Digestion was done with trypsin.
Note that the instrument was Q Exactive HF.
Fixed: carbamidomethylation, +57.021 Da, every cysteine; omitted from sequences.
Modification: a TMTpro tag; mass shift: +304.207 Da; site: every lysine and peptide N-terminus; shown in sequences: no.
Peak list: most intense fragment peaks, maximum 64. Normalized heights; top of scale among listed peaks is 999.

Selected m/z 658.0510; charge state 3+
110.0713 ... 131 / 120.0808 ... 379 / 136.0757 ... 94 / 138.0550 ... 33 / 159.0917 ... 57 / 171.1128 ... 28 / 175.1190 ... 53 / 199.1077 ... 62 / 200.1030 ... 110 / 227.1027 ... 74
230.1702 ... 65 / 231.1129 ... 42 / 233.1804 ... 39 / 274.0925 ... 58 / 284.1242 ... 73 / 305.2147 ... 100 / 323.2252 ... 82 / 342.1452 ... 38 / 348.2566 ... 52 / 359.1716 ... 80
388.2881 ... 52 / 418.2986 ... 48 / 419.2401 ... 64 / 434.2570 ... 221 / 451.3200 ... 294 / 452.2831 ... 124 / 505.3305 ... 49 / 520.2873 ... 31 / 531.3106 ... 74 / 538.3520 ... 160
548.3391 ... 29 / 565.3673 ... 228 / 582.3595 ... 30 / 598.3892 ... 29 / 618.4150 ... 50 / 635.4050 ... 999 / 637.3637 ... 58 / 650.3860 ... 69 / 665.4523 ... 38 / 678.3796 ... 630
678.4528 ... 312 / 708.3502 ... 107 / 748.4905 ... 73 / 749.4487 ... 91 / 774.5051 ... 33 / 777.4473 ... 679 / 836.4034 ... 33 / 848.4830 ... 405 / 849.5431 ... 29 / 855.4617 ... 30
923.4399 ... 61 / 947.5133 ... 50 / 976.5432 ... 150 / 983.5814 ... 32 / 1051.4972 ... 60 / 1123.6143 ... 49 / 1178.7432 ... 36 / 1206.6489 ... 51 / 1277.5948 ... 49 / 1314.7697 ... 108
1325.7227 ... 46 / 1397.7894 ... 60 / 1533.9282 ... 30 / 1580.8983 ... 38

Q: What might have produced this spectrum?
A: EPFVAQFTLPSK
Estimated probability: 99%

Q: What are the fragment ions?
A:
* 451.3200 = y_1
* 538.3520 = y_2
* 635.4050 = y_3
* 748.4905 = y_4
* 849.5431 = y_5
* 434.2570 = b_1
* 531.3106 = b_2
* 678.3796 = b_3
* 777.4473 = b_4
* 848.4830 = b_5
* 976.5432 = b_6
* 1123.6143 = b_7
* 1206.6489 = b_8-H2O
* 650.3860 = a_3
* 749.4487 = a_4
* 171.1128 = internal-VA
* 200.1030 = internal-AQ
* 120.0808 = immonium F
* 305.2147 = intact tag

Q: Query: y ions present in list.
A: y1, y2, y3, y4 and y5.

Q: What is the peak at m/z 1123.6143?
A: The m/z 1123.6143 peak is b_7, meaning the first 7 residues (EPFVAQF), charge 1+.

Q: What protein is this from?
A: Deoxyribonuclease-1-like 1 (Dnase1l1, Q2QDE7), residues 142 to 153.

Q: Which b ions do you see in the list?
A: b1, b2, b3, b4, b5, b6 and b7.